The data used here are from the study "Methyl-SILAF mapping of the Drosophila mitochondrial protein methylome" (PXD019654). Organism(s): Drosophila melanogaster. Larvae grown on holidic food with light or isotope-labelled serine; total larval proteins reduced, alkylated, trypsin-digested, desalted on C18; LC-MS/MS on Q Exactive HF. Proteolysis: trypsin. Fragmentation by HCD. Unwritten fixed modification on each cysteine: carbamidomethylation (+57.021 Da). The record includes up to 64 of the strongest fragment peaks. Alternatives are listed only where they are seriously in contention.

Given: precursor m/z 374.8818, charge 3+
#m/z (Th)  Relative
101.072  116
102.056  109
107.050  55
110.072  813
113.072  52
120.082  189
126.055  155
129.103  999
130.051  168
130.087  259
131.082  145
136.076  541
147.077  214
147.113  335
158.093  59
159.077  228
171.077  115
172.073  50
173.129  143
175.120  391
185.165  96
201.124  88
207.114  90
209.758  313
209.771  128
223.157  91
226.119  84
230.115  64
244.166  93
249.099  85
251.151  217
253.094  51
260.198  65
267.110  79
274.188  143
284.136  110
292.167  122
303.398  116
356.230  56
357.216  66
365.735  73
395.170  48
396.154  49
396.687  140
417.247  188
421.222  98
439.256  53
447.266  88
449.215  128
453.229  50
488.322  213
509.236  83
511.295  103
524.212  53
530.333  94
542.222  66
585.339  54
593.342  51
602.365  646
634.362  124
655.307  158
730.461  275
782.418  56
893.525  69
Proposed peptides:
- TGAYKNLTVR 0.99
Modifications: none | Theoretical neutral mass: 1121.6193 Da | Explained intensity: 31% | Bond coverage: 8 of 9 | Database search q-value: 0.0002 | Species: Drosophila melanogaster | Order not fixed by the main ion series: L7-T8
Peaks accounted for: 175.12 y1, 274.19 y2, 488.32 y4, 602.37 y5, 730.46 y6, 365.74 y6 2+, 893.53 y7, 447.27 y7 2+, 511.30 y9 2+, 159.08 b2, 230.12 b3, 158.09 y1-NH3, 585.34 y5-NH3, 357.22 y6-NH3 2+, 131.08 a2, 356.23 internal-KNL, 136.08 imm. Y
Apparently also in the isolation window: KLVDHIGNVK, 3+, precursor 374.89. Ions: 147.11 y1, 417.25 y4, 530.33 y5, 593.34 b5, 782.42 y7